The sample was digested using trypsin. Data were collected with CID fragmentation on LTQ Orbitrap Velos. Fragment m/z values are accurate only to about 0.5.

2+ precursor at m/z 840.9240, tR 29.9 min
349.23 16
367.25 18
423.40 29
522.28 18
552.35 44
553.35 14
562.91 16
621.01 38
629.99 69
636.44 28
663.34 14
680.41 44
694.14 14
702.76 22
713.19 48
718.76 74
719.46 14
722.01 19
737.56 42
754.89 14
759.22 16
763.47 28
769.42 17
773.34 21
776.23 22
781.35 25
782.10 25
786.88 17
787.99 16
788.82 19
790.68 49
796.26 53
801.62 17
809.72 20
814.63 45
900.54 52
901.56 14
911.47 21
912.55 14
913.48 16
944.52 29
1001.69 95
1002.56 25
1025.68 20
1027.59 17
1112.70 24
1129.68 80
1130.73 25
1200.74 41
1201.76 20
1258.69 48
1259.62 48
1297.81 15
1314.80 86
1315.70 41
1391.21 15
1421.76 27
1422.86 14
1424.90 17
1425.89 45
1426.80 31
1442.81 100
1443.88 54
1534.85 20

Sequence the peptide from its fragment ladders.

Precursor at m/z 840.9240 and 2+, hence neutral mass 1679.833 Da.

y ions in order from the C-terminus, measured from water plus a proton (19.018):
y? 423.40: +404.38 = a gap of unknown composition
y? 522.28: +98.88 = V
y? 636.44: +114.16 = N
y? 737.56: +101.12 = T
y? 900.54: +162.98 = Y
y? 1001.69: +101.15 = T
y? 1129.68: +127.99 = K/Q
y? 1200.74: +71.06 = A
y? 1314.80: +114.06 = N
y? 1442.81: +128.01 = K/Q
Between the last y ion and the whole peptide (MH+): 238.03 = a gap, perhaps H + T

Reading from the N-terminal end, the b series starts at a proton (1.007):
b? 367.25: +366.24 = a gap of unknown composition
b? 552.35: +185.10 = a gap, perhaps A + N, or G + K/Q
b? 680.41: +128.06 = K/Q
b? 944.52: +264.11 = a gap, perhaps T + Y
b? 1258.69: +314.17 = a gap, perhaps K/Q + W
b? 1421.76: +163.07 = Y
b? 1534.85: +113.09 = L/I
End of the b ladder to MH+ - H2O: 127.98 = K/Q

Putting the steps together: [gap 238.03](K/Q)NA(K/Q)TYTNVYL(K/Q). This is not a full sequence. L = Leu or Ile.

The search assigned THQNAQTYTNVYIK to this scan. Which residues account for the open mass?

TH accounts for the 238.03 gap (calc. 238.107).
The peptide's calculated mass is 1679.827 Da.

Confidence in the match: firm, 99%
Annotated peaks:
349.23,b3-18
367.25,b3
423.40,y3
522.28,y4
552.35,b5
553.35,b5 iso1
629.99,b11^2
636.44,y5
663.34,b6-17
680.41,b6
719.46,y6-18
722.01,y12^2
737.56,y6
763.47,b7-18
790.68,y13^2
900.54,y7
901.56,y7 iso1
944.52,b8
1001.69,y8
1002.56,y8 iso1
1027.59,b9-18
1112.70,y9-17
1129.68,y9
1130.73,y9 iso1
1200.74,y10
1201.76,y10 iso1
1258.69,b11
1314.80,y11
1315.70,y11 iso1
1421.76,b12
1422.86,b12 iso1
1442.81,y12
1443.88,y12 iso1
1534.85,b13